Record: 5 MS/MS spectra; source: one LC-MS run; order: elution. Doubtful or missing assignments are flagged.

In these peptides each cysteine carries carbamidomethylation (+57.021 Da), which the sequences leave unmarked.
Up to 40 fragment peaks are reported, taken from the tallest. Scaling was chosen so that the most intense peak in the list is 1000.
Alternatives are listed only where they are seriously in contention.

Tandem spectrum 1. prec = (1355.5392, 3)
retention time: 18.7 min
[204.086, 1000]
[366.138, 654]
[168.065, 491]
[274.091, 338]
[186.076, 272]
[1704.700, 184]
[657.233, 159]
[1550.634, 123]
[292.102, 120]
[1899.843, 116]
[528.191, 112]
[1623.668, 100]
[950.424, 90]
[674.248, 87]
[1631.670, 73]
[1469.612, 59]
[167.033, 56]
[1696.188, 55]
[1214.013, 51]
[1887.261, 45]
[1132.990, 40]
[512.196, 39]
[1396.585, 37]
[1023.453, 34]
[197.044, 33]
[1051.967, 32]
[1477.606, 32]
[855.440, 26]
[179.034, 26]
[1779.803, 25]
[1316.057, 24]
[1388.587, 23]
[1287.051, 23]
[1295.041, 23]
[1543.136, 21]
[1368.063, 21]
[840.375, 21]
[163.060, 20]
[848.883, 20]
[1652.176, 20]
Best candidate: not identified

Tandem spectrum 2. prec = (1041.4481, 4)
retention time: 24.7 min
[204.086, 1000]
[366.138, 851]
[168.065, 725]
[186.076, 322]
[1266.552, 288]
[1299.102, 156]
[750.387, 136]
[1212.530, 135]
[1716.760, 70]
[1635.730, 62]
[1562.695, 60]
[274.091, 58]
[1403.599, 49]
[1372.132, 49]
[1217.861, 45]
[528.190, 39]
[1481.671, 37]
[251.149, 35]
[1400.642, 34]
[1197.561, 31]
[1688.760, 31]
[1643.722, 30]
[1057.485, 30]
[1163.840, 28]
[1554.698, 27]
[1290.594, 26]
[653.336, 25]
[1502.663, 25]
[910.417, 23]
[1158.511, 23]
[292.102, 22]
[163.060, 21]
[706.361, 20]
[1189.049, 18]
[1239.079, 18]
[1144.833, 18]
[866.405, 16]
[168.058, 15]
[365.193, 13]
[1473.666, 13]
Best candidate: not identified

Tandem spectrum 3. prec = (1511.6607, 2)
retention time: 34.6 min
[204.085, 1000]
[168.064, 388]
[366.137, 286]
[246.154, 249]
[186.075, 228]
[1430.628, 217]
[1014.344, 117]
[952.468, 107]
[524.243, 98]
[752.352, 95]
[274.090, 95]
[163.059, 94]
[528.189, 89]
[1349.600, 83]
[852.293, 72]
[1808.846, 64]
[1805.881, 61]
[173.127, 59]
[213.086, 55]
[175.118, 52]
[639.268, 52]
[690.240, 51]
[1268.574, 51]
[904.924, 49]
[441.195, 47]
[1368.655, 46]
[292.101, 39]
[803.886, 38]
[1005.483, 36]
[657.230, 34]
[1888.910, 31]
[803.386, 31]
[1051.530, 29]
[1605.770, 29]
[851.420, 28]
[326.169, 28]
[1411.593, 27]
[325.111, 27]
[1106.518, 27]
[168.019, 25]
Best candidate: ISEADSSLLSENLSNAR carrying about 1216 Da of N-glycan of unsettled composition
Probability correct: 0.90
Other contenders: nothing close
Annotation: 168.064 [HexNAc-2H2O], 173.127 [a2], 175.118 [y1], 186.075 [HexNAc-H2O], 204.085 [HexNAc], 246.154 [y2], 366.137 [HexHexNAc], 528.189 [Hex2HexNAc], 803.386 [b8], 1106.518 [Y2++], 1268.574 [Y4++], 1349.600 [Y5++], 1605.770 [y15], 1805.881 [Y0]

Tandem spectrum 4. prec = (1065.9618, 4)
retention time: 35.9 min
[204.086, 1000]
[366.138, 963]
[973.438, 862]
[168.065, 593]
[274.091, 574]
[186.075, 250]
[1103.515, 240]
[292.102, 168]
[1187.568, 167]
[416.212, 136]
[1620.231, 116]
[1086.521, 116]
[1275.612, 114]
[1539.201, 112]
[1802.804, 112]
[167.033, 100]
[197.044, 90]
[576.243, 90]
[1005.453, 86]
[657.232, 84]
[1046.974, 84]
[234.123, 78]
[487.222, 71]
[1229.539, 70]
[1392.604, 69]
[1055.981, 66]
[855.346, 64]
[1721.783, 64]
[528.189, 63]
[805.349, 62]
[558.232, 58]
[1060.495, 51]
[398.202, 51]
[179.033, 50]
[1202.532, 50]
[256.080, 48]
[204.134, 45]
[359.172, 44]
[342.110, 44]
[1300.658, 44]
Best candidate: no reliable match

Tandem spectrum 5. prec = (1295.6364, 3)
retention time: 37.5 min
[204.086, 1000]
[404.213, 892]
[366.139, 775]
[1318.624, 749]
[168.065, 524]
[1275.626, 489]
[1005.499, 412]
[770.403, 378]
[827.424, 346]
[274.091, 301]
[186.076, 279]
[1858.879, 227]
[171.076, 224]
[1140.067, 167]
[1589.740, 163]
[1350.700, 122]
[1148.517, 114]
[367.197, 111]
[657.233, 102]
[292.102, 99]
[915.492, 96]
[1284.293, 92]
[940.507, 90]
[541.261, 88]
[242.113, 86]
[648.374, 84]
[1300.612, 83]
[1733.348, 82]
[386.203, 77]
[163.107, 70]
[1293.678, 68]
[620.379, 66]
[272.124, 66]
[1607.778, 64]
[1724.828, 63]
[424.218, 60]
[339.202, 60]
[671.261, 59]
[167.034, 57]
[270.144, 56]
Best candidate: unknown

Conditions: Protease: trypsin. The fragments were produced by HCD.